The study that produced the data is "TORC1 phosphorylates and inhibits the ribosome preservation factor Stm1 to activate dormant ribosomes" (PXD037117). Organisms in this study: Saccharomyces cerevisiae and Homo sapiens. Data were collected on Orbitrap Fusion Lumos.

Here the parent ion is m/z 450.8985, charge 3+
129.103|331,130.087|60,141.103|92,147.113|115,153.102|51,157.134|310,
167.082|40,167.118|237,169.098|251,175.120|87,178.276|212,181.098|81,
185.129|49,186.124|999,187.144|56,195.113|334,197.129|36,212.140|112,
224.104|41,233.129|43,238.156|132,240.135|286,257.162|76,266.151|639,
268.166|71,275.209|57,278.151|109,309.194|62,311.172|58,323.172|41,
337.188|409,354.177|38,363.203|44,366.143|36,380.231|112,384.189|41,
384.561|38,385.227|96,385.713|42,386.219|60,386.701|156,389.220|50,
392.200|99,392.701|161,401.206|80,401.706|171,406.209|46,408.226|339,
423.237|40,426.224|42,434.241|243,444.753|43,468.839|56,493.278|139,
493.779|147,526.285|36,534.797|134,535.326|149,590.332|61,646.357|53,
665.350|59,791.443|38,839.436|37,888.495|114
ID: AIT[Phospho]PPQQPYKK [almost certain, 99%]
Modified residues: phosphorylation on T3
Calculated monoisotopic mass: 1349.6745 Da
Precursor mass error: -0.6 ppm
Explained intensity: 25%
Bond coverage: 7 of 10
Observed mass: 1349.674 Da
Peak labels:
147.11	y1
275.21	y2
535.33	y4
268.17	y4++
791.44	y6
888.50	y7
444.75	y7++
493.28	y8++
185.13	b2
366.14	b3
129.10	y1-H2O
130.09	y1-NH3
646.36	y5-NH3
534.80	y9-H3PO4++
167.12	b2-H2O
590.33	b6-H3PO4
157.13	a2
493.78	y8++ isotope